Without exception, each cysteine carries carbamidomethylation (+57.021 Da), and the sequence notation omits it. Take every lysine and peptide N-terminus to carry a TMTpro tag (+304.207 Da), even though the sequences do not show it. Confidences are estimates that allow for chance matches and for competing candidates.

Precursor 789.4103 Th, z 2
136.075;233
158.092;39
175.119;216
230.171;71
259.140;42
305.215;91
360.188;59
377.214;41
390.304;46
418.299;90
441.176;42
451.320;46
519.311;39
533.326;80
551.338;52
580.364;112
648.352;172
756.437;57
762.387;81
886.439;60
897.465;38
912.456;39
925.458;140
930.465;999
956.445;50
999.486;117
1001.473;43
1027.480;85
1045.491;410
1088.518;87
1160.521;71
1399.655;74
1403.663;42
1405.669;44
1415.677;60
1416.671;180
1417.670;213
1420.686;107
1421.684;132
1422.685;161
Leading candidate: LDN[Deamidated]GGYYITTR
Probability correct: 99%
Alternative assignments: none
Elemental formula: C64[13C]7H109N15[15N]2O23
Theoretical neutral mass: 1576.8058 Da
Precursor mass error: +0.2 ppm
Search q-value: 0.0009
Observed mass: 1576.806 Da
Assigned peaks: 136.075 [imm. Y] | 158.092 [y1-17] | 175.119 [y1] | 259.140 [y2-17] | 305.215 [tag ion] | 360.188 [y3-17] | 377.214 [y3] | 390.304 [a1] | 418.299 [b1] | 441.176 [int GGYY] | 533.326 [b2] | 648.352 [b3] | 762.387 [b5] | 897.465 [a6] | 912.456 [y8-18] | 925.458 [b6] | 930.465 [y8] | 1027.480 [y9-18] | 1045.491 [y9] | 1088.518 [b7] | 1160.521 [y10]

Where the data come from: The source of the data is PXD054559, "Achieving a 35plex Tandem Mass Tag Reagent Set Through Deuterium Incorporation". Organism(s): Homo sapiens. The sample: material: cells. The peptides come from proteins digested with trypsin. Fragmentation type: HCD.